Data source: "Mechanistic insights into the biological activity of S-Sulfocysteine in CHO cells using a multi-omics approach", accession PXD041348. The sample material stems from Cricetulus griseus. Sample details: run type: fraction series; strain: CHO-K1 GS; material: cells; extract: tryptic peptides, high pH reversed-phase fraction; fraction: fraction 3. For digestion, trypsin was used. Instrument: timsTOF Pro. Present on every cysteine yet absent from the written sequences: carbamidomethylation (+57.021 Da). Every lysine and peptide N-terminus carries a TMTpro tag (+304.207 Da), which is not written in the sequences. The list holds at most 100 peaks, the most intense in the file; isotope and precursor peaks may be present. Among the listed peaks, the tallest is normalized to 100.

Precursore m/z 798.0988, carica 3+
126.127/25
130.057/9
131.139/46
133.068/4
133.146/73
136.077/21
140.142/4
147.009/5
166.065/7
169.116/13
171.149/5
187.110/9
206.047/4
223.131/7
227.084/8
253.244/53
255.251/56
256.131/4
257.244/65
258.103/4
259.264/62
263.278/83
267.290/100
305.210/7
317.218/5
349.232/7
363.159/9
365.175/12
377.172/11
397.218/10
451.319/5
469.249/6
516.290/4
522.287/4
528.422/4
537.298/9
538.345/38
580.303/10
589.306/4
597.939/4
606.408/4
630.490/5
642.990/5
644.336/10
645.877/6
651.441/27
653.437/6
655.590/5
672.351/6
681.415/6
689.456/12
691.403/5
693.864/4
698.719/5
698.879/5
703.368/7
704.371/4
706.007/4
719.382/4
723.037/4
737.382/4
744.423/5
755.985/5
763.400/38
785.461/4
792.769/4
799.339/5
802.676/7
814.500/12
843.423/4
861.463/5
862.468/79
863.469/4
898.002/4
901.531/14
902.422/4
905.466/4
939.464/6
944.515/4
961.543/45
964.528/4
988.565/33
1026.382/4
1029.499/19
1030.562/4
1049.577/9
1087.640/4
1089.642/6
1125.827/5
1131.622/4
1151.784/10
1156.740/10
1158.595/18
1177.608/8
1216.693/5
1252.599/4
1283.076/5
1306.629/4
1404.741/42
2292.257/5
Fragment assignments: {"451.32": "y1 +K", "538.35": "y2 +S", "651.44": "y3 +L", "814.50": "y4 +Y", "901.53": "y5 +S", "988.57": "y6 +S", "1087.64": "y7 +V", "537.30": "b2 +MT", "763.40": "b4 +PE", "862.47": "b5 +V", "961.54": "b6 +V", "1177.61": "b8 +SE", "1404.74": "b10 +QV", "317.22": "y3-H2O^2+", "1030.56": "b7-H2O", "136.08": "immonium Y", "126.13": "reporter ion", "131.14": "reporter ion", "133.15": "reporter ion", "863.47": "b5 M+1"}
Best match: MTPEVVSEQVSSYLSK (99%)
Modifications: only the fixed ones
Precursor error: -4.5 ppm
Matched intensity: 38%
Source protein: Cytosolic non-specific dipeptidase (Cndp2, G3I692)
Species: Cricetulus griseus
Neutral mass: 2391.275 Da